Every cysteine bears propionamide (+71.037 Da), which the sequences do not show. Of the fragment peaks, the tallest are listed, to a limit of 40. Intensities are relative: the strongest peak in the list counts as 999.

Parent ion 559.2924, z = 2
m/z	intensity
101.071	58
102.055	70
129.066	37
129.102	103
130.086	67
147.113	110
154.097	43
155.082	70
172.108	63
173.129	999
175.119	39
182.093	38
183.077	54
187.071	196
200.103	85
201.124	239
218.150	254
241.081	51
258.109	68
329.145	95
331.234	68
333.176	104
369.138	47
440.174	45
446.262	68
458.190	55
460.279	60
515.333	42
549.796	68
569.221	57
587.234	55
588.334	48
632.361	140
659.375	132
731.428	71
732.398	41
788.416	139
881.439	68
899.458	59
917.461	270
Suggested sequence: Q(deam)AGEVSVIDAK
Confidence in the match: more likely than not
Other candidates: QAGEVSVIDAK isolated at M+1 - less likely
A deamidated peptide is hard to tell from a heavier isotope of the unmodified one.
Ions assigned, assuming the first: 218.150 -> y2, 201.124 -> y2-NH3, 632.361 -> y6, 147.113 -> y1, 333.176 -> y3, 129.102 -> y1-H2O, 731.428 -> y7, 102.055 -> a1, 446.262 -> y4, 258.109 -> b3, 130.086 -> y1-NH3, 183.077 -> b2-H2O, 241.081 -> b3-NH3, 369.138 -> b4-H2O

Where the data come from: Digestion: trypsin. Note that the instrument was Q Exactive.